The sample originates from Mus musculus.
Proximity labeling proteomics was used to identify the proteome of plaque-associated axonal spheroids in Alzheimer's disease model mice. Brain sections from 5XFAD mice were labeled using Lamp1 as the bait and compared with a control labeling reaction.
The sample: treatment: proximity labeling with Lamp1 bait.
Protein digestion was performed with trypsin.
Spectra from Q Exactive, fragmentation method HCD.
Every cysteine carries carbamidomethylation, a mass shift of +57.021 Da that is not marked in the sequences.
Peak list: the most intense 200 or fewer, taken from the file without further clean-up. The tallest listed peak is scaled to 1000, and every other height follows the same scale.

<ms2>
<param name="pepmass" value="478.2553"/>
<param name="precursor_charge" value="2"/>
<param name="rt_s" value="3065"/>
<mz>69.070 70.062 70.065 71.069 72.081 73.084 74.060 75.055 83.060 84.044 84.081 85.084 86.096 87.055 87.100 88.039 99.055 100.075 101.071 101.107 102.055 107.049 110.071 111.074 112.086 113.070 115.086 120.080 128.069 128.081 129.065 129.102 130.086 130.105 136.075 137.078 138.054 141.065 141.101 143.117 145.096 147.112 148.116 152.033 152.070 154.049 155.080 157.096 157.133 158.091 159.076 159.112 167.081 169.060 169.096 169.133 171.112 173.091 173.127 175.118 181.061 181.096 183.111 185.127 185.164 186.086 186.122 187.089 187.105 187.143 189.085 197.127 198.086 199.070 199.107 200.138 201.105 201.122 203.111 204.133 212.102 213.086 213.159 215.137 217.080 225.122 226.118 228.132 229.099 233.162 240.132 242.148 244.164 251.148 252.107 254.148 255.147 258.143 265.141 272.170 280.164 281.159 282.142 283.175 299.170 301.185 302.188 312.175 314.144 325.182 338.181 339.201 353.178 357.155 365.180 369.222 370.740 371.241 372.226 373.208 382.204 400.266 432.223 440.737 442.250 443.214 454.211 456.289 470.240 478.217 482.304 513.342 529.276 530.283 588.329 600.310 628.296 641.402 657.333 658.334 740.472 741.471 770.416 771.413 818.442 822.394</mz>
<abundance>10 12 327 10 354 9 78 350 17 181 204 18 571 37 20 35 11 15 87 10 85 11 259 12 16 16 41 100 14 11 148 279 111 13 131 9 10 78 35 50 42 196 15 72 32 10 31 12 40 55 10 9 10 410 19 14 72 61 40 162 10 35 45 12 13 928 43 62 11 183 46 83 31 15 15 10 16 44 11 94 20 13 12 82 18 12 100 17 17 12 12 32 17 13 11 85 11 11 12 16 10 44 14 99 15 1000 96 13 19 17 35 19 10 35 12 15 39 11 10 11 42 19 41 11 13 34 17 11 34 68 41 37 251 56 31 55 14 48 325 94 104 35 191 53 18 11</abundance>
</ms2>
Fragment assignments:
147.11,y1 +K
204.13,y2 +G
301.19,y3 +P
432.22,y4 +M
529.28,y5 +P
265.14,y5++
600.31,y6 +A
657.33,y7 +G
770.42,y8 +I
186.09,b2 +GQ
299.17,b3 +I
129.10,y1-H2O
130.09,y1-NH3
186.12,y2-H2O
187.11,y2-NH3
283.18,y3-H2O
169.06,b2-NH3
281.16,b3-H2O
282.14,b3-NH3
338.18,b4-H2O
158.09,a2
129.07,int(GA)
141.10,int(AP-CO)
143.12,int(IG-CO)
155.08,int(PG)
169.10,int(AP)
171.11,int(IG)
201.11,int(PM-CO)
226.12,int(GAP)
229.10,int(PM)
242.15,int(QI)
339.20,int(IGAP)
357.16,int(GAPM)
70.07,imm. P
84.04,imm. Q-NH3
84.08,imm. K-NH3
86.10,imm. L/I
101.07,imm. Q
101.11,imm. K
71.07,imm. P isotope
85.08,imm. K-NH3 isotope
87.10,imm. L/I isotope
130.11,y1-H2O isotope
148.12,y1 isotope
187.09,b2 isotope
302.19,y3 isotope
530.28,y5 isotope
658.33,y7 isotope
771.41,y8 isotope
Possible peptides:
1) GQIGAPMPGK	99%
Elemental formula: C41H70N12O12S; Precursor error: +0.4 ppm; Matched intensity: 63%; Bond coverage: 8 of 9; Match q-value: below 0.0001; Neutral mass: 954.496 Da; Order not fixed by the main ion series: G1-Q2